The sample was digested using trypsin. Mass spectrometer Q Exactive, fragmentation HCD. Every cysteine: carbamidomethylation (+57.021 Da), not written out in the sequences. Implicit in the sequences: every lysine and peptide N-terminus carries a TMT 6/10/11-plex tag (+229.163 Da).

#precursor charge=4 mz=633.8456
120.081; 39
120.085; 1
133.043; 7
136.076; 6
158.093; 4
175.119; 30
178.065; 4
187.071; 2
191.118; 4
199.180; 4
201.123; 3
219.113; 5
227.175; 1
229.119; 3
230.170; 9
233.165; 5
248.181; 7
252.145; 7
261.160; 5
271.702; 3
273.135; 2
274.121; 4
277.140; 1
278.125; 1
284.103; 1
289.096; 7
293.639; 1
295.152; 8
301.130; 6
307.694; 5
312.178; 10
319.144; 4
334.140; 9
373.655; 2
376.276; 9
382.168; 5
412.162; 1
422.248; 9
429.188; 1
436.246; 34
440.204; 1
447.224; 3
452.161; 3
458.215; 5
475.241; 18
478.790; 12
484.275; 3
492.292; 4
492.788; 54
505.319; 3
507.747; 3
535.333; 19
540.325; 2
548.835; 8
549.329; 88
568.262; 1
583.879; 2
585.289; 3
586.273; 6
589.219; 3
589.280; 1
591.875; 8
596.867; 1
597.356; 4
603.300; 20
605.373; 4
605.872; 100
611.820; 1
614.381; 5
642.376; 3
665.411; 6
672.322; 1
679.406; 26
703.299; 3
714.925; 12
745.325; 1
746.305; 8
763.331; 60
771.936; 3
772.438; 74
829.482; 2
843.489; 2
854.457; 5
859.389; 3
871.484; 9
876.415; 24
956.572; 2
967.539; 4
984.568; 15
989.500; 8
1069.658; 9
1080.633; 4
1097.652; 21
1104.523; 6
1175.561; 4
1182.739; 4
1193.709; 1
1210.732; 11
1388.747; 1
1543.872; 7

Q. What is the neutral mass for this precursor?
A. With 1.00728 as the proton mass, (m/z − 1.00728) × 4 = 2531.353 Da.

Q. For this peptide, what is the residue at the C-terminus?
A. R (arginine).

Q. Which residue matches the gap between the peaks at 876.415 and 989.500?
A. They sit 113.085 apart, and that matches leucine or isoleucine (L/I) (residue mass 113.084).

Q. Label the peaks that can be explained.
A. 175.119: y1, 312.178: y2, 475.241: y3, 603.300: y4, 763.331: y5, 382.168: y5²⁺, 876.415: y6, 989.500: y7, 1104.523: y8, 1175.561: y9, 614.381: b3, 307.694: b3²⁺, 871.484: b5, 436.246: b5²⁺, 984.568: b6, 492.788: b6²⁺, 1097.652: b7, 549.329: b7²⁺, 1210.732: b8, 605.872: b8²⁺, 679.406: b9²⁺, 714.925: b10²⁺, 1543.872: b11, 772.438: b11²⁺, 158.093: y1-NH3, 295.152: y2-NH3, 458.215: y3-NH3, 585.289: y4-H2O, 586.273: y4-NH3, 293.639: y4-NH3²⁺, 746.305: y5-NH3, 373.655: y5-NH3²⁺, 859.389: y6-NH3, 597.356: b3-NH3, 854.457: b5-NH3, 967.539: b6-NH3, 484.275: b6-NH3²⁺, 1080.633: b7-NH3, 540.325: b7-H2O²⁺, 1193.709: b8-NH3, 596.867: b8-H2O²⁺, 843.489: a5, 956.572: a6, 1069.658: a7, 1182.739: a8, 187.071: AD internal, 191.118: FA-CO internal, 199.180: LI-CO internal, 201.123: DL-CO internal, 219.113: FA internal, 227.175: LI internal, 229.119: DL internal, 233.165: LF-CO internal, 261.160: LF internal, 273.135: YH-CO internal, 274.121: LC internal, 289.096: CQ internal, 301.130: YH internal, 334.140: FAD internal, 429.188: QYH internal, 447.224: LFAD internal, 452.161: CQY internal, 589.219: CQYH internal, 120.081: immonium F, 133.043: immonium C(cam), 136.076: immonium Y, 230.170: cleaved tag

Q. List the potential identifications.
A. LRDQELILFADLLCQYHR, probability 99%

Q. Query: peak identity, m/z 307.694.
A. Assignment for m/z 307.694: b3²⁺, i.e. the first 3 residues (LRD), charge 2+.

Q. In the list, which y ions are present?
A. y1, y2, y3, y4, y5, y6, y7, y8 and y9.

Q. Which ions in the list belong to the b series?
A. b3, b5, b6, b7, b8, b9, b10 and b11.